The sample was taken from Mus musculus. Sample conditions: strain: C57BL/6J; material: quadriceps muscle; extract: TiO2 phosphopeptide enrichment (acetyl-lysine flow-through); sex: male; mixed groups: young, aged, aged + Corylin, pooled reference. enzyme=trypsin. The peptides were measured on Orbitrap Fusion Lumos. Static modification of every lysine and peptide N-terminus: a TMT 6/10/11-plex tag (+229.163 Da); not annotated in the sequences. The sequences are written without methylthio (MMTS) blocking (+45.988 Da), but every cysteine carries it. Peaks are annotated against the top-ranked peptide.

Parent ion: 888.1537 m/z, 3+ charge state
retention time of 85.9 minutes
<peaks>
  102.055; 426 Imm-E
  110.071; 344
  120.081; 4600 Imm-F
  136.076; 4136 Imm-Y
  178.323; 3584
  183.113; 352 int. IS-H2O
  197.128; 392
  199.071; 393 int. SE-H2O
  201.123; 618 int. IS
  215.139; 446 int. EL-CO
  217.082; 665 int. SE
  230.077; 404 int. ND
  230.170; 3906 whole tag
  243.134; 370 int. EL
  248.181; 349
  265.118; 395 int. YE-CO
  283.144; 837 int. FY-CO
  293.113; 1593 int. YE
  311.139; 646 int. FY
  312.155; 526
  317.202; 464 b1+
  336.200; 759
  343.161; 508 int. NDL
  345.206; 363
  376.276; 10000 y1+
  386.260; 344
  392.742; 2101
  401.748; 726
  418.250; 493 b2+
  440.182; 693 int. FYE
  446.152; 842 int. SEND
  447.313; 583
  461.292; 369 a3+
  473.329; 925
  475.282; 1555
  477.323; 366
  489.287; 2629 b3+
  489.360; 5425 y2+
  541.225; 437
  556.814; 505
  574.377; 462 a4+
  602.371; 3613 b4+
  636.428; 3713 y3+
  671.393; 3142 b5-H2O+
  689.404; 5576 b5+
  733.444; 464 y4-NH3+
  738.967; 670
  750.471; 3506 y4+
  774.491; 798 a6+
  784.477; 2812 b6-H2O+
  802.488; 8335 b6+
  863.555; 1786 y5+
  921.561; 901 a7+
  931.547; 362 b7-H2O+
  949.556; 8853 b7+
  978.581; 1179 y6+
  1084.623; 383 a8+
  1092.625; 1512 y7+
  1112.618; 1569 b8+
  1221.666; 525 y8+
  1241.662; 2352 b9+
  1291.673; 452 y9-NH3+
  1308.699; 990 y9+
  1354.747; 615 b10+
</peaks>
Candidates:
* STAISLFYELSENDLNFIK - 99%
Modified residues: only the fixed ones
Molecular formula: C117[13C]8H194N24[15N]2O37
Calculated monoisotopic mass: 2661.4307 Da
Precursor error: +3.2 ppm
Matched intensity: 87%
Bonds covered: 18 of 18
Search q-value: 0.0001
Taxon: Mus musculus
Precursor neutral mass: 2661.439 Da
Residues whose order the peaks leave open: none